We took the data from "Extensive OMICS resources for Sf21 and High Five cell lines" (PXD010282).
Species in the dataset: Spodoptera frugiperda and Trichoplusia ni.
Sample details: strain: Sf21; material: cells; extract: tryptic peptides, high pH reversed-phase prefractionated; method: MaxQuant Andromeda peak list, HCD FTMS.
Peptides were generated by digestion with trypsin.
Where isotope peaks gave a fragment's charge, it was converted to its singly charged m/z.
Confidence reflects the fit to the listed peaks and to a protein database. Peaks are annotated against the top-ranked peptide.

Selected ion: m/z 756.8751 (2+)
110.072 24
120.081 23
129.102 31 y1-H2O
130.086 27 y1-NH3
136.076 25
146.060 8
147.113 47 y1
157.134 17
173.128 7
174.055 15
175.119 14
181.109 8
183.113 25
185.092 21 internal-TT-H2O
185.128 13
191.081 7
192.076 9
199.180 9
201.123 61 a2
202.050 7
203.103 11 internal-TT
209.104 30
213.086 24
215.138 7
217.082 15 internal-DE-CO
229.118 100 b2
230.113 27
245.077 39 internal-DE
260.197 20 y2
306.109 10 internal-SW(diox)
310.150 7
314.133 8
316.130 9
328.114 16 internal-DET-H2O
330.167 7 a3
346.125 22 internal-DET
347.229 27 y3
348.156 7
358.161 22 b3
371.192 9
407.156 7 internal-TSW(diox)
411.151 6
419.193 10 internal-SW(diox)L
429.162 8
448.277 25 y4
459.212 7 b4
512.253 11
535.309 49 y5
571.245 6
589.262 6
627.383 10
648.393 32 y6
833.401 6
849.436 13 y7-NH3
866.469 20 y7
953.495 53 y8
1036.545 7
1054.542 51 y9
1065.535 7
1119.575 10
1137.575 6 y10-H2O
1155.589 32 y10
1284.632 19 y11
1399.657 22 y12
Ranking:
* IDETTSW(diox)LSTSIK (90%)
PTMs: dioxidation on W7
Formula: C65H105N15O26
Monoisotopic mass: 1511.7355 Da
Backbone bonds with an ion: 12 of 12
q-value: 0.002
Residues the ladder does not order: none